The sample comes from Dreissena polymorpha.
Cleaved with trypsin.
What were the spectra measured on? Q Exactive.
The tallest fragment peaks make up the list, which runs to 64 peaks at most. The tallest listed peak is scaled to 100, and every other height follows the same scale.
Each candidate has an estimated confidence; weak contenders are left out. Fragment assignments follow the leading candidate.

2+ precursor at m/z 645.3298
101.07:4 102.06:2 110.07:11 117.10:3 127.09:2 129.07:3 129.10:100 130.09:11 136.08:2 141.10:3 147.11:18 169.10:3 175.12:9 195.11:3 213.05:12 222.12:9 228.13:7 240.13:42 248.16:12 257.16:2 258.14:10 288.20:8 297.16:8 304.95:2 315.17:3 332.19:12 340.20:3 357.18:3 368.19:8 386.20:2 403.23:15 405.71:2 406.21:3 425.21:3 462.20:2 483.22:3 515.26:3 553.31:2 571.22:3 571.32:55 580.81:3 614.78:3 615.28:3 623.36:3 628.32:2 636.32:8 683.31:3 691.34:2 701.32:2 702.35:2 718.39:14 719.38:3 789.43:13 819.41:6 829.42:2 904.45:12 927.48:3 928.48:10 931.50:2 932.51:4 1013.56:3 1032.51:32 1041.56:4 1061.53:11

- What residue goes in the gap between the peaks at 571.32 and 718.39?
  The spacing of 147.07 matches phenylalanine (F), whose residue mass is 147.07.

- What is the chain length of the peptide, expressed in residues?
  13 amino acid residues.

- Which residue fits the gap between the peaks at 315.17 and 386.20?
  A difference of 71.03 is observed; it matches alanine (A), residue mass 71.04.

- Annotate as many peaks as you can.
  129.10  y1-H2O
571.32  y6
240.13  b2-H2O
1032.51  y11
147.11  y1
403.23  y4
718.39  y7
789.43  y8
904.45  y9
332.19  y3
130.09  y1-NH3
258.14  b2
636.32  parent-H2O(2+)
297.16  b3-H2O
368.19  b4-H2O
101.07  immonium Q
580.81  y12(2+)
315.17  b3
129.07  int. GA
425.21  int. PAAGQ
483.22  b5-H2O
141.10  int. PA-CO
169.10  int. PA
386.20  b4
102.06  a1
257.16  y2-H2O
701.32  b7-H2O

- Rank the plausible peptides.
    EKGADAFPAAGQK | almost certain